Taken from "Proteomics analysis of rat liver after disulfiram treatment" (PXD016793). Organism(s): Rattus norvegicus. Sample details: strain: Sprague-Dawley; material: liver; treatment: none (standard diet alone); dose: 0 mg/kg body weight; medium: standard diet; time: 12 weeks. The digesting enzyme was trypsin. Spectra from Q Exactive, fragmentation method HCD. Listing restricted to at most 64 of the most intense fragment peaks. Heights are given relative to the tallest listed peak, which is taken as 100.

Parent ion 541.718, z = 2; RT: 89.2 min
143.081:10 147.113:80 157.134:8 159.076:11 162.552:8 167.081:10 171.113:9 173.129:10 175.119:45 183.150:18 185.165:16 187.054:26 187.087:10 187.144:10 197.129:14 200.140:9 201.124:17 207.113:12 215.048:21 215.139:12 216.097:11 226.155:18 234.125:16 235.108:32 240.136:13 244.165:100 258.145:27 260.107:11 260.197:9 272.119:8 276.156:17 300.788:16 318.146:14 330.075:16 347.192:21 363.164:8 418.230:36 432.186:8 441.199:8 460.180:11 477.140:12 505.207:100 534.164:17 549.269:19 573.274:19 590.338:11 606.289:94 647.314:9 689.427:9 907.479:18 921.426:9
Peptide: C(+39.99)ADFGMAAEK - moderate, 75%
Neutral mass: 1081.421 Da
Explained peaks:
147.11 y1
187.05 a2
215.05 b2
258.15 y2-18
260.11 int GMA
276.16 y2
330.08 b3
347.19 y3
418.23 y4
477.14 b4
534.16 b5
549.27 y5
606.29 y6